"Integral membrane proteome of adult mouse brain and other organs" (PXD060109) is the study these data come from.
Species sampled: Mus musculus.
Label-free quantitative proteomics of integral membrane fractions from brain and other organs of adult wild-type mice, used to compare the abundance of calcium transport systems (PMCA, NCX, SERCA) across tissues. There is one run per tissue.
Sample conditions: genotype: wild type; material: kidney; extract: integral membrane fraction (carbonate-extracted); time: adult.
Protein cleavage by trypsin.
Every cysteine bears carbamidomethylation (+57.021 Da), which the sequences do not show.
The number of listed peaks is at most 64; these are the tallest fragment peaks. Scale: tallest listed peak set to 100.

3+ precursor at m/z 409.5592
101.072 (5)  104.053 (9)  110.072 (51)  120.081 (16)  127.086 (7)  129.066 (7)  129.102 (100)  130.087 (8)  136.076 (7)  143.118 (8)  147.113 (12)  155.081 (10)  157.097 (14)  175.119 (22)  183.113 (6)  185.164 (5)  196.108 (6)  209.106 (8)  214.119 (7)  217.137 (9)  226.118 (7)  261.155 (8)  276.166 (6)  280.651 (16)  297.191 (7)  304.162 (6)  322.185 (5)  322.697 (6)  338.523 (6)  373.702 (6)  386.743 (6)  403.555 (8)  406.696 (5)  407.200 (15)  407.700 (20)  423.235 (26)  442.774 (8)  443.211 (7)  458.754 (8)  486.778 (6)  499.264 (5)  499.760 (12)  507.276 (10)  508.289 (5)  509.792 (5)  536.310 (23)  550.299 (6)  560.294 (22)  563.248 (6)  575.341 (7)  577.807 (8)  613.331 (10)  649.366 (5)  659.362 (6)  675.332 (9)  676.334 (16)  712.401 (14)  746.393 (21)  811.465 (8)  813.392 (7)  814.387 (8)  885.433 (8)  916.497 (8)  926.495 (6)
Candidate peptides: {"[+27.9949]-KGPGISVHFTR": 0.75}
Observed mass: 1225.656 Da
Fragment annotation: 110.072 -> imm(H), 120.081 -> imm(F), 127.086 -> int GP-CO, 129.102 -> a1, 155.081 -> int GP, 157.097 -> b1, 175.119 -> y1, 196.108 -> b2-H2O, 214.119 -> b2, 276.166 -> y2, 280.651 -> y4(2+), 338.523 -> y9(3+), 373.702 -> y6(2+), 403.555 -> parent-H2O(3+), 423.235 -> y3, 458.754 -> y8(2+), 507.276 -> y9(2+), 550.299 -> b6-H2O, 560.294 -> y4, 649.366 -> b7-H2O, 659.362 -> y5, 746.393 -> y6, 916.497 -> y8